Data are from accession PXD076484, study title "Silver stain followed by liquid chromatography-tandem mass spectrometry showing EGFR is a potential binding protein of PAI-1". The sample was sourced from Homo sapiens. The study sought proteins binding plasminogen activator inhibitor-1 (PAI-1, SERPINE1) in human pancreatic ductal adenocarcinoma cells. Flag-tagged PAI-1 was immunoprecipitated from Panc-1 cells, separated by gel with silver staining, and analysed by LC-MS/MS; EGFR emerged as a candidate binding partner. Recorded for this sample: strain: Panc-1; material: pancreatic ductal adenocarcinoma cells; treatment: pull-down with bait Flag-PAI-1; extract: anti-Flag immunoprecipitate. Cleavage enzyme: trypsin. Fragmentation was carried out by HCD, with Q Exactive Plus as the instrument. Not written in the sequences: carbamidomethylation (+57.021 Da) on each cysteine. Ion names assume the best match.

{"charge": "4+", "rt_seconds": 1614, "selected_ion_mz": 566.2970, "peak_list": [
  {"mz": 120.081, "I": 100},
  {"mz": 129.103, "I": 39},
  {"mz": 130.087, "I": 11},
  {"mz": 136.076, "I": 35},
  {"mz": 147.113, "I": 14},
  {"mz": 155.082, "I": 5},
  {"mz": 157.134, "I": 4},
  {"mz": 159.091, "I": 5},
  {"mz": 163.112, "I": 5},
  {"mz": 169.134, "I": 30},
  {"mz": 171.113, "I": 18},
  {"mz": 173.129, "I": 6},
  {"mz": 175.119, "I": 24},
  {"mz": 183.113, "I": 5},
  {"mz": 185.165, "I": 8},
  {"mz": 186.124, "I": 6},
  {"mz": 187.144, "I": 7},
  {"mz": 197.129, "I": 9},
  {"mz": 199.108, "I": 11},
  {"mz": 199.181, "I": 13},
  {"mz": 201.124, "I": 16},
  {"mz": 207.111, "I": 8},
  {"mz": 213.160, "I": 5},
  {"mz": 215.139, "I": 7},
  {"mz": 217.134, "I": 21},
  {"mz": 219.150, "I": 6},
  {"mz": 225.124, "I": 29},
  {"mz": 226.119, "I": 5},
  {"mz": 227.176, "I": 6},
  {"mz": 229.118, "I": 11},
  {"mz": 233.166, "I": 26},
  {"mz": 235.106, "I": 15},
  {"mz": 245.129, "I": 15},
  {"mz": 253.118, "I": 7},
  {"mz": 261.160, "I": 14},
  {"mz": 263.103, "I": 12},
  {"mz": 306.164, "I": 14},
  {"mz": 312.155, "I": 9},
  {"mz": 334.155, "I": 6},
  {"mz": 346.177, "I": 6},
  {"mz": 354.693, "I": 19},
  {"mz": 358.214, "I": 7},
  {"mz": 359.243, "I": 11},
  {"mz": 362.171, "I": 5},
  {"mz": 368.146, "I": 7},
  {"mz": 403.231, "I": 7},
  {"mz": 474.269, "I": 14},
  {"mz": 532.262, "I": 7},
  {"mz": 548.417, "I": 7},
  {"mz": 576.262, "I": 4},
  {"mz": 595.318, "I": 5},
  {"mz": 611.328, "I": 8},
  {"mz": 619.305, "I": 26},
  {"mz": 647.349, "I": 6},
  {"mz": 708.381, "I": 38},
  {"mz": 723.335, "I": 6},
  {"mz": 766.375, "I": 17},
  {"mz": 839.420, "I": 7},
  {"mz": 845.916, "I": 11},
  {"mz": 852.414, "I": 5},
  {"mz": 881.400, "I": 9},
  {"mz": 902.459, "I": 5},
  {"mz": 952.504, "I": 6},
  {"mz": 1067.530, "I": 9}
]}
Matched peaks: 120.081 is imm F, 136.076 is imm Y, 171.113 is a2, 173.129 is internal LS-CO, 175.119 is y1, 183.113 is internal LS-H2O, 199.108 is b2, 199.181 is internal LL-CO, 201.124 is internal LS, 217.134 is internal PF-CO, 227.176 is internal LL, 229.118 is internal DL, 233.166 is internal FL-CO, 245.129 is internal PF, 261.160 is internal FL, 306.164 is y5^2, 346.177 is b3, 354.693 is y6^2, 358.214 is internal PFL, 359.243 is y3, 474.269 is y4, 611.328 is y5, 708.381 is y6, 839.420 is y7, 845.916 is y15^2, 902.459 is y16^2, 952.504 is y8
Candidate: TPFLLSGTSYKDLMPHDLAR, probability 99%
Formula: C102H160N26O30S | Theoretical neutral mass: 2261.1514 Da | Mass error: +3.3 ppm | Explained intensity: 56% | Protein match: Trifunctional enzyme subunit beta, mitochondrial (HADHB, P55084)